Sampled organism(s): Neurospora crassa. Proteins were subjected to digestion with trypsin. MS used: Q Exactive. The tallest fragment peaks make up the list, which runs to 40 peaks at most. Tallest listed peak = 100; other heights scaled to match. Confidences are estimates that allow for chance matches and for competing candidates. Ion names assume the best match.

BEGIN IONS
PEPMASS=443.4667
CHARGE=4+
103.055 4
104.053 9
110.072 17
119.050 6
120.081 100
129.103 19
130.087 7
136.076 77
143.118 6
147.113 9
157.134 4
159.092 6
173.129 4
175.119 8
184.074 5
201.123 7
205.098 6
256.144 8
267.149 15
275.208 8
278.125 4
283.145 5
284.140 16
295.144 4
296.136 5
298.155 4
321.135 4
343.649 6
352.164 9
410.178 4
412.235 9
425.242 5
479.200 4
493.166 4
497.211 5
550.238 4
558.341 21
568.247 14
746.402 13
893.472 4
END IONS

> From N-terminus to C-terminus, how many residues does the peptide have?
The peptide has 15 residues.

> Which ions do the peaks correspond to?
mz,ion
104.053,Imm-M
110.072,Imm-H
120.081,Imm-F
129.103,y1-H2O
130.087,y1-NH3
136.076,Imm-Y
147.113,y1
159.092,Imm-W
205.098,int(FG)
256.144,int(PW-CO)
267.149,int(FF-CO)
275.208,y2
278.125,b3-H2O
284.140,int(PW)
295.144,int(FF)
296.136,b3
352.164,int(FFG)
410.178,int(AHSN)
412.235,int(PWK)
479.200,b5-H2O
497.211,b5
550.238,b6-H2O
558.341,y4
568.247,b6
746.402,y6
893.472,y7

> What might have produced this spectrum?
SAHSNAYFFGMPWKK 0.99

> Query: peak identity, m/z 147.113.
m/z 147.113 corresponds to y1, i.e. the last residue (K), charge 1+.

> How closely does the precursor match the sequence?
The m/z calculates to 443.4660, so the error is +1.6 ppm.